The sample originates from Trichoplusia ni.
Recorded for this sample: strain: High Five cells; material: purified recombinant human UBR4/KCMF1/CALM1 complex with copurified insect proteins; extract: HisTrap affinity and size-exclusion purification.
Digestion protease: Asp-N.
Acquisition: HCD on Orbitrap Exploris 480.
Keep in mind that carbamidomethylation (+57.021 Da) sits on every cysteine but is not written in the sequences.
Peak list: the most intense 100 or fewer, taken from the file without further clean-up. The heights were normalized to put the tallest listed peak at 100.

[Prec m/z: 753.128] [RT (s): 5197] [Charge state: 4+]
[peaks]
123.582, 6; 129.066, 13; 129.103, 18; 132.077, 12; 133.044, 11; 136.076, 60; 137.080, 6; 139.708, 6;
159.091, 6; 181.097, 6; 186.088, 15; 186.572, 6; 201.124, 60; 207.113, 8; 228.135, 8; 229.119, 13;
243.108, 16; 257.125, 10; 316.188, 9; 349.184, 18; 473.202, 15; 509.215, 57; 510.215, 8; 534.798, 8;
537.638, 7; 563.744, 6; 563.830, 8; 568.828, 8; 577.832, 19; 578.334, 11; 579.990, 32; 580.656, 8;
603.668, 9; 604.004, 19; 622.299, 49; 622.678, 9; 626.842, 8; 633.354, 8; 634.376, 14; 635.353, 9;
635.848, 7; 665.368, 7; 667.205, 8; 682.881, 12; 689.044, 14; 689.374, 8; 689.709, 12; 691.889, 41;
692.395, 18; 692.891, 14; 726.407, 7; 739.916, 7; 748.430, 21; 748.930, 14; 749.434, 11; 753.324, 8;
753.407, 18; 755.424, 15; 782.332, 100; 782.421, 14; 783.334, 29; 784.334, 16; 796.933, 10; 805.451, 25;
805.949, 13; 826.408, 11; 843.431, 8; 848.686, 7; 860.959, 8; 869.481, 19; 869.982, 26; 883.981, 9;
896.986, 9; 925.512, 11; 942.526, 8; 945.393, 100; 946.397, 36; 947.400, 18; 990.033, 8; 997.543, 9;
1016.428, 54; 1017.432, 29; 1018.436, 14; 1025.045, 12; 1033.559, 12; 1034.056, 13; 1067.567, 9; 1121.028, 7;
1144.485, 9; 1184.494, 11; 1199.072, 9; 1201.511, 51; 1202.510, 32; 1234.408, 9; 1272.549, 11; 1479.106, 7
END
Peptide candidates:
  DLPERQSKITTLLNQAGQAYCICRSS	99%
Share of listed intensity explained: 75%
Precursor neutral mass: 3008.483 Da
Order not fixed by the main ion series: D1-L2, P3-S7, K8-L12, R24-S26
Marked peaks:
  349.184 y3
  509.215 y4
  622.299 y5
  782.332 y6
  945.393 y7
  473.202 y7++
  1016.428 y8
  1144.485 y9
  1201.511 y10
  1272.549 y11
  229.119 b2
  826.408 b7
  691.889 b12++
  748.430 b13++
  805.451 b14++
  869.481 b15++
  579.990 b15+++
  603.668 b16+++
  622.678 b17+++
  997.543 b18++
  665.368 b18+++
  689.044 b19+++
  563.744 y9-H2O++
  1184.494 y10-NH3
  682.881 b12-H2O++
  739.916 b13-NH3++
  796.933 b14-NH3++
  201.124 a2
  129.066 internal AG
  186.088 internal GQ
  228.135 internal LN
  243.108 internal NQ
  257.125 internal QAG
  316.188 internal ITT
  133.044 Imm-C(cam)
  136.076 Imm-Y
  137.080 Imm-Y isotope
  510.215 y4 isotope
  689.374 b19+++ isotope
  689.709 b19+++ 2nd isotope
  692.395 b12++ isotope
  692.891 b12++ 2nd isotope
  748.930 b13++ isotope
  749.434 b13++ 2nd isotope
  783.334 y6 isotope
  784.334 y6 2nd isotope
  805.949 b14++ isotope
  869.982 b15++ isotope
  946.397 y7 isotope
  947.400 y7 2nd isotope
  1017.432 y8 isotope
  1018.436 y8 2nd isotope
  1202.510 y10 isotope